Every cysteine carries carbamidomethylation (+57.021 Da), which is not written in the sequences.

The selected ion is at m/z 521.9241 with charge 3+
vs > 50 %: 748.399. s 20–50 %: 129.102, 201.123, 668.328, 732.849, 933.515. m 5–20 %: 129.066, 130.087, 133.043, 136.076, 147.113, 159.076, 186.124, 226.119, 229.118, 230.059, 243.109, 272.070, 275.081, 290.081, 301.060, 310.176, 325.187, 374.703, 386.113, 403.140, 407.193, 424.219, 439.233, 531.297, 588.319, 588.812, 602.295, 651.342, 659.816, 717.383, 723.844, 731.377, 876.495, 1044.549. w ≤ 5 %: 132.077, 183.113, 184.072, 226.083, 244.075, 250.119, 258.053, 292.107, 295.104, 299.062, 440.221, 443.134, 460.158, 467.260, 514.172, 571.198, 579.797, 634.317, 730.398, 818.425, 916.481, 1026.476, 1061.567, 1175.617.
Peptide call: VECNQGKPQVNYK
Match probability: 0.99
Mods: only the fixed ones; Elemental formula: C66H106N20O22S; Mass error: -0.4 ppm; Observed mass: 1562.750 Da; Residues the ladder does not order: Q9-V10
Peak labels: {"147.11": "y(1)+", "310.18": "y(2)+", "424.22": "y(3)+", "651.34": "y(5)+", "748.40": "y(6)+", "374.70": "y(6)++", "876.50": "y(7)+", "933.52": "y(8)+", "467.26": "y(8)++", "1061.57": "y(9)+", "1175.62": "y(10)+", "668.33": "y(11)++", "732.85": "y(12)++", "229.12": "b(2)+", "129.10": "y(1)-H2O+", "130.09": "y(1)-NH3+", "407.19": "y(3)-NH3+", "634.32": "y(5)-NH3+", "731.38": "y(6)-NH3+", "916.48": "y(8)-NH3+", "1044.55": "y(9)-NH3+", "579.80": "y(10)-NH3++", "659.82": "y(11)-NH3++", "723.84": "y(12)-H2O++", "201.12": "a(2)+", "186.12": "int GK", "226.12": "int PQ", "243.11": "int NQ", "272.07": "int EC-H2O", "275.08": "int CN", "290.08": "int EC", "325.19": "int PQV", "403.14": "int CNQ", "439.23": "int PQVN", "460.16": "int CNQG", "602.30": "int PQVNY", "133.04": "immonium C(cam)", "136.08": "immonium Y"}

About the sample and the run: The sample analysed here came from Segatella baroniae B14. Sample details: strain: B14; material: cells; medium: M2-B. Digested with trypsin. Fragmentation: HCD; instrument: Q Exactive HF.